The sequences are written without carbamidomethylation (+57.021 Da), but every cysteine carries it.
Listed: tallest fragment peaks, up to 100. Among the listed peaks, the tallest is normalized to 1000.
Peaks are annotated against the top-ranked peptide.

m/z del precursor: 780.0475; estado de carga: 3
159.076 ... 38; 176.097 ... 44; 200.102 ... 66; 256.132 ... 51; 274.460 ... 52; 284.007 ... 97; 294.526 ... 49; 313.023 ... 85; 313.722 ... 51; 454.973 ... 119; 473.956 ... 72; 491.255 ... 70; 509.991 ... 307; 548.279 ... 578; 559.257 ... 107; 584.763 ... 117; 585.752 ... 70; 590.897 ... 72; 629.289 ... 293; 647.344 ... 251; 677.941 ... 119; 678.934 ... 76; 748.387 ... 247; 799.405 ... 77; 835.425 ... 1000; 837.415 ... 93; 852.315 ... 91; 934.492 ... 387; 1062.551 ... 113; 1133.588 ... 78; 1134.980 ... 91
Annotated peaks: int(SA) (159.08), int(AQ) (200.10), y4+ (491.26), y5+ (548.28), b11++ (559.26), b13-H2O++ (629.29), y6+ (647.34), y7+ (748.39), y8+ (835.43), y9+ (934.49), y10+ (1062.55), y11+ (1133.59)
Leading candidate: KGALETDNSNSSAQVSTVGQTSR isolated at M+1
How sure: 0.90
Modifications: none; Elemental formula: C92H157N31O40; Calculated mass: 2336.1204 Da; Explained intensity: 65%; Protein match: Trinucleotide repeat-containing gene 6B protein (TNRC6B, Q9UPQ9); Protein positions: 322-344; Precursor neutral mass: 2337.121 Da (M+1 peak); Residues the ladder does not order: K1-S11, Q20-R23

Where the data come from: organism=Homo sapiens. The protease used was trypsin. Ions fragmented via HCD.